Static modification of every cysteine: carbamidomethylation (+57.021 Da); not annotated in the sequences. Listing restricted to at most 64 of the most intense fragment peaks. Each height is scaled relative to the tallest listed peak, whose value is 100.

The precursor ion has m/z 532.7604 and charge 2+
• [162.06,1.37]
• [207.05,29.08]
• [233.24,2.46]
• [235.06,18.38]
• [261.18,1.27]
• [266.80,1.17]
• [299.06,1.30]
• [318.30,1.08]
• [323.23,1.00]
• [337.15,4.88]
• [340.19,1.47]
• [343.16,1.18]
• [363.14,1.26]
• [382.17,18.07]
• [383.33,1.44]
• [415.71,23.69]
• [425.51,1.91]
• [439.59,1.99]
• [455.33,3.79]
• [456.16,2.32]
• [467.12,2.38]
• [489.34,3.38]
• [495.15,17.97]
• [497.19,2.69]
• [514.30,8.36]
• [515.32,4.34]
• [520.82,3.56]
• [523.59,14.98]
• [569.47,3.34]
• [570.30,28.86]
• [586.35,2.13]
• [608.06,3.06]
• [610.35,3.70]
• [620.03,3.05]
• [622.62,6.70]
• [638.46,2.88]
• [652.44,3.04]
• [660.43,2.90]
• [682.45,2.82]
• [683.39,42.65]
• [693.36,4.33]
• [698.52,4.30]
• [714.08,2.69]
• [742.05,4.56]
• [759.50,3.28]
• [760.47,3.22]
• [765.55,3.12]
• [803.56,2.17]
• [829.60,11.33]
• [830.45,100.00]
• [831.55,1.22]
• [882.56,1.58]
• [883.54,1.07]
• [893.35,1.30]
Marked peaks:
ion	m/z
y(4)	455.33
y(5)	570.30
y(6)	683.39
y(7)	830.45
y(7)²⁺	415.71
y(8)²⁺	489.34
b(2)	235.06
b(3)	382.17
b(4)	495.15
b(5)	610.35
a(2)	207.05
precursor-H2O²⁺	523.59
b(3) isotope	383.33
y(7) isotope	831.55
Interpretation: SFFLDDNAK[Label:13C(6)15N(2)]
P(correct): 0.99
Not ruled out: none in contention
Formula: C42[13C]6H69N9[15N]2O16 | Calculated monoisotopic mass: 1063.5066 Da | Precursor error: -0.3 ppm | Share of listed intensity explained: 72% | Source protein: Thiol-disulphide oxidoreductase, DCC family protein (NWMN_2044, A0A0H3K9P4) | Protein positions: 124-132

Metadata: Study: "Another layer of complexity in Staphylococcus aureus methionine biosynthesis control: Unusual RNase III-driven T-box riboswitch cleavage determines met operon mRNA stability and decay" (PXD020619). The origin of the sample is Staphylococcus aureus subsp. aureus str. Newman. The peptides come from proteins digested with trypsin. Fragment tolerance: 0.5 m/z.